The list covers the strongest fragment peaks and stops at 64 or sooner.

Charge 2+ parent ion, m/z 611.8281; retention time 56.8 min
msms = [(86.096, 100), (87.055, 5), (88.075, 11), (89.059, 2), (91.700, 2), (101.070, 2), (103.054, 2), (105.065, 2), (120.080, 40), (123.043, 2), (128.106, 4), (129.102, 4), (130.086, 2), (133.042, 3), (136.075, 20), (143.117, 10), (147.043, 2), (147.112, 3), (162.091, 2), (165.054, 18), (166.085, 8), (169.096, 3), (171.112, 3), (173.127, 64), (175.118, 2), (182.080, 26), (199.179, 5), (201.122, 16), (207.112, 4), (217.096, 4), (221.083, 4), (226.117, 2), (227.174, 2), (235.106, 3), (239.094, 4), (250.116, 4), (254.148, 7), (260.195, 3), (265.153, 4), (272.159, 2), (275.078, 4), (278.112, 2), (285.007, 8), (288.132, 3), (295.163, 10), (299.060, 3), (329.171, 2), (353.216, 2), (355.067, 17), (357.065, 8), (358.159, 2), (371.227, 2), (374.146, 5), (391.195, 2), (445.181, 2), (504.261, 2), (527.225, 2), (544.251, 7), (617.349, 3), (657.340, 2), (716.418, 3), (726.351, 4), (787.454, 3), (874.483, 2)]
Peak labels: 86.096: Imm-L/I, 87.055: Imm-N, 133.042: Imm-C(cam), 136.075: Imm-Y, 143.117: a2, 171.112: b2, 182.080: y1, 254.148: internal IAS-H2O, 272.159: internal IAS, 295.163: y2, 371.227: internal VIAS, 374.146: internal VC(cam)N, 445.181: b4, 527.225: b5-NH3, 544.251: b5, 657.340: b6
Proposed sequence: AVC(cam)NVIASLLY (probable, 85%)
Formula: C55H91N13O16S; Monoisotopic mass: 1221.6427 Da; Precursor mass error: -0.9 ppm; Bond coverage: 6 of 10; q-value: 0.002; Cleavage: one end was not made by the enzyme

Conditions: Peptides were produced with trypsin as the protease. Fragmentation mode: HCD.